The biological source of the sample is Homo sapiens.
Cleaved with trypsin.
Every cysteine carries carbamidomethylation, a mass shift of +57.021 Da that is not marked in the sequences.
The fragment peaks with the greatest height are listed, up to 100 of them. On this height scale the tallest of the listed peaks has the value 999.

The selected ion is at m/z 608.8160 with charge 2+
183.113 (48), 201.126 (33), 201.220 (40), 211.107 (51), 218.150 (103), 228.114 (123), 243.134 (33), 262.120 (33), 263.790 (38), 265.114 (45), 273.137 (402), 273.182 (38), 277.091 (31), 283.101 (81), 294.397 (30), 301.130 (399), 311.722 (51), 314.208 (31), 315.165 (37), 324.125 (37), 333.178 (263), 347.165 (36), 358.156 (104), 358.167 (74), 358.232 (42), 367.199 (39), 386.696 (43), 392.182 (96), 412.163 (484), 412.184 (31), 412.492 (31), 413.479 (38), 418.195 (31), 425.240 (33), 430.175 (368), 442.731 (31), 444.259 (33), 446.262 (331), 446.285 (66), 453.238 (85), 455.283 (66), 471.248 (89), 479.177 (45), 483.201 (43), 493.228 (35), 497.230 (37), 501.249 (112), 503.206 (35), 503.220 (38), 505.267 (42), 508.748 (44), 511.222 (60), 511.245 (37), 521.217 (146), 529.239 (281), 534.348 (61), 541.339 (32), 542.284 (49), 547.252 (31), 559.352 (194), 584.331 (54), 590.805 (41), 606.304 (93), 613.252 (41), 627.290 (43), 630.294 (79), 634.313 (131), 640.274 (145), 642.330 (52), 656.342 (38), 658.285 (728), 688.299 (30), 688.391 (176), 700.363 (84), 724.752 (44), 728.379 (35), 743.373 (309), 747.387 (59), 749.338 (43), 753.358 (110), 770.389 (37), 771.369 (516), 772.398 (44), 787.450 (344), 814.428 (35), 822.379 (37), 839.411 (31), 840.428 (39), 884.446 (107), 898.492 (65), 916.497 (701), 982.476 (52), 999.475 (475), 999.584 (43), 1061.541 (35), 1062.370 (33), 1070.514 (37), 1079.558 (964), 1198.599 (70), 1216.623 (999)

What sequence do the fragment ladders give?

Neutral mass 1215.617 Da (precursor m/z 608.8160, 2+).

y ions, from the C-terminus, starting at water plus a proton (19.018):
y2 218.150: +199.132 = a gap, perhaps A + K
y3 333.178: +115.028 = D
y4 446.262: +113.084 = L/I
y5 559.352: +113.090 = L/I
y6 688.391: +129.039 = E
y7 787.450: +99.059 = V
y8 916.497: +129.047 = E
y9 1079.558: +163.061 = Y
MH+ - last y ion: 137.07 = H

With a proton (1.007) as the starting point, the b ladder from the N-terminus reads:
b2 301.130: +300.123 = a gap, perhaps H + Y, or N + W
b3 430.175: +129.045 = E
b4 529.239: +99.064 = V
b5 658.285: +129.046 = E
b6 771.369: +113.084 = L/I
b7 884.446: +113.077 = L/I
b8 999.475: +115.029 = D
b9 1070.514: +71.039 = A
Mass difference, last b ion to MH+ minus H2O: 128.10 = K

Answer: the peptide is HYEVEILDAK, with calculated mass 1215.614 Da. The steps do not tell L from I, so the letters chosen there are not shown by the ladders.

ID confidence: 99%
Fragment ions:
ion	m/z
y2-NH3	201.126
y2	218.150
int. EI	243.134
a2	273.137
b2	301.130
y3-H2O	315.165
y3	333.178
int. YEV	392.182
b3-H2O	412.163
b3	430.175
b7²⁺	442.731
y4	446.262
int. VEIL	455.283
int. EVEI	471.248
a4	501.249
b4-H2O	511.222
b4	529.239
y5-H2O	541.339
y5	559.352
b5-H2O	640.274
b5	658.285
y6	688.391
a6	743.373
b6-H2O	753.358
b6	771.369
y7	787.450
b7	884.446
y8-H2O	898.492
y8	916.497
b8	999.475
y9-H2O	1061.541
b9	1070.514
y9	1079.558
precursor	1216.623